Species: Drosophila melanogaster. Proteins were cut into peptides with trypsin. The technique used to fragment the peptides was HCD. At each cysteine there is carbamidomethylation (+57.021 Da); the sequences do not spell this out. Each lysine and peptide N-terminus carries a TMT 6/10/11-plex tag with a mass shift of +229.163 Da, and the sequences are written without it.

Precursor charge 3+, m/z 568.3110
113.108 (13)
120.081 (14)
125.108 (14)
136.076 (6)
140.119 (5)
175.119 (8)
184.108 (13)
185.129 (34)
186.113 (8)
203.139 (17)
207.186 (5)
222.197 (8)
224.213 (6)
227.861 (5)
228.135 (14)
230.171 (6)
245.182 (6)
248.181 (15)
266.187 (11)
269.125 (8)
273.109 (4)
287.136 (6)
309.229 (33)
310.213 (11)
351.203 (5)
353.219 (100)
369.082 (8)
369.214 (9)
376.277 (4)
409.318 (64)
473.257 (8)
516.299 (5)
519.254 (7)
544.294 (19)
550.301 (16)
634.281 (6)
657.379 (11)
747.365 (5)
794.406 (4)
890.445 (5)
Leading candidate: ENAILSVIDETNR (0.90)
Modifications: only the fixed ones
Calculated mass: 1701.9100 Da
Error: +0.7 ppm
Matched intensity: 14%
Cleavages seen: 7 of 12
Source protein: Nuclear pore complex protein Nup93-1 (Nup93-1, Q9XZ06)
Location: 101-113
Protein's organism: Drosophila melanogaster
Peaks accounted for:
- 544.29: b3
- 657.38: b4
- 175.12: y1
- 473.26: b2
- 519.25: y4
- 634.28: y5
- 230.17: whole tag
- 516.30: a3
- 747.37: y6